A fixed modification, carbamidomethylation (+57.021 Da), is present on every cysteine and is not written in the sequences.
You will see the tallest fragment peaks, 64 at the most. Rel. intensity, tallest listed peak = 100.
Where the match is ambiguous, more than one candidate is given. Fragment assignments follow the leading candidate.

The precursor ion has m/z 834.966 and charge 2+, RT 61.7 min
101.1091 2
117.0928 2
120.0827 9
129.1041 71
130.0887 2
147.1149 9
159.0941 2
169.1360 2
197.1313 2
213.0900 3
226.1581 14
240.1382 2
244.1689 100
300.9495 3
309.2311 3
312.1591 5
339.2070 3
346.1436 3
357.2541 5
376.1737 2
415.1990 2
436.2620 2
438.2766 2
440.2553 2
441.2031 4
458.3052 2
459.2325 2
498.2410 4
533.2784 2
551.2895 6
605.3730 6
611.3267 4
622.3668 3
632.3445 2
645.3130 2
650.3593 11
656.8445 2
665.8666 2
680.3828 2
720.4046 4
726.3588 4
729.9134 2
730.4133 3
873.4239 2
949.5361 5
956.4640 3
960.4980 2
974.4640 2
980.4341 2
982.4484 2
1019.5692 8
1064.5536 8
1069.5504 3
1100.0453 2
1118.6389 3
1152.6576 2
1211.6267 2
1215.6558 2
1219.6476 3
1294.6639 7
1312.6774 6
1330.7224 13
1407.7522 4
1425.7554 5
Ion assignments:
  147.1149 y1 +K
  244.1689 y2 +P
  357.2541 y3 +I
  458.3052 y4 +T
  605.3730 y5 +F
  720.4046 y6 +D
  1019.5692 y8 +WI
  1118.6389 y9 +V
  1330.7224 y11 +PD
  665.8666 y11²⁺
  729.9134 y12²⁺ +K
  339.2070 b3 +(-17.03)-QVK
  436.2620 b4 +P
  551.2895 b5 +D
  650.3593 b6 +V
  949.5361 b8 +WI
  1064.5536 b9 +D
  1211.6267 b10 +F
  1312.6774 b11 +T
  656.8445 b11²⁺
  1425.7554 b12 +I
  129.1041 y1-H2O
  130.0887 y1-NH3
  226.1581 y2-H2O
  1215.6558 y10-H2O
  533.2784 b5-H2O
  632.3445 b6-H2O
  1294.6639 b11-H2O
  1407.7522 b12-H2O
  622.3668 a6
  213.0900 internal-PD
  312.1591 internal-PDV
  440.2553 internal-VKPD
  498.2410 internal-PDVW
  611.3267 internal-PDVWI
  726.3588 internal-PDVWID
  101.1091 Imm-K
  120.0827 Imm-F
  159.0941 Imm-W
  730.4133 y12²⁺ isotope
Best candidate: (-17.03)-QVKPDVWIDFTIPK
P(correct): 99%
Modifications: cyclisation to pyroglutamate on the N-terminus; Calculated monoisotopic mass: 1667.8923 Da; Intensity explained: 86%; Protein: 4-hydroxy-tetrahydrodipicolinate reductase (dapB, A0AAW8RC32)

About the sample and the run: Sample details: material: bacterial cells; medium: meat simulation medium; time: exponential growth phase. Cleaved with trypsin. Note that the data were acquired on Q Exactive HF-X with HCD fragmentation.